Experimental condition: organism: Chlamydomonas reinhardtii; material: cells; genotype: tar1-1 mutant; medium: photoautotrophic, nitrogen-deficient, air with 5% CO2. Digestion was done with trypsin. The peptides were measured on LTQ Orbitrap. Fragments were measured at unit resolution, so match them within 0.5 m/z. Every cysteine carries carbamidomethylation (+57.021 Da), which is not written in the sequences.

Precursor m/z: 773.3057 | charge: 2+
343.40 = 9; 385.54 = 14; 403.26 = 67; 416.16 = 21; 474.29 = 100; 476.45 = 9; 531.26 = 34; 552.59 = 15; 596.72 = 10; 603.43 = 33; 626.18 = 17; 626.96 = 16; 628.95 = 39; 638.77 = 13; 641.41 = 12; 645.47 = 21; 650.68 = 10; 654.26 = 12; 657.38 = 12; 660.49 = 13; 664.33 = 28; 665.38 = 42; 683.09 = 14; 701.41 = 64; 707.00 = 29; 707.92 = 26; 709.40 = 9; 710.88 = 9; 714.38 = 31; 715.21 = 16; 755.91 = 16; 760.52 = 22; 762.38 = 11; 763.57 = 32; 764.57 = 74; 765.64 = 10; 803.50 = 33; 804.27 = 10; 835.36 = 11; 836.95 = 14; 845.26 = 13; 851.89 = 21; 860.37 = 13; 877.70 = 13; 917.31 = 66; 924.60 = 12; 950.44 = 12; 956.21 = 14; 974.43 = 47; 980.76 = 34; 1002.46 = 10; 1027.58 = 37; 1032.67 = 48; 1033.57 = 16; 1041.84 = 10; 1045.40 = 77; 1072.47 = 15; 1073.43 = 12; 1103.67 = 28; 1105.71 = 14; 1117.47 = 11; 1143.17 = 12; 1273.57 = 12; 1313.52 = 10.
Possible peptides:
  AGS[+79.9663]FADGGEAEAPMR (0.99)
Calculated mass: 1544.5967 Da | Precursor error: +0.1 ppm | Intensity explained: 50% | Bond coverage: 9 of 14 | Observed mass: 1544.597 Da | Order taken from the database: A1-G2, S3-F4, E9-A10, P13-R15
Matched peaks:
403.26  y3+
416.16  b5-H3PO4+
474.29  y4+
531.26  b6-H3PO4+
552.59  y11++
603.43  y5+
645.47  b8-H3PO4+
657.38  y6-NH3+
660.49  y13-H3PO4++
709.40  y13++
764.57  precursor-H2O++
803.50  y7+
860.37  y8+
917.31  y9+
974.43  b11-H3PO4+
1032.67  y10+
1033.57  y10+ 13C
1045.40  b12-H3PO4+
1072.47  b11+
1073.43  b11+ 13C
1103.67  y11+
1273.57  b14-H3PO4+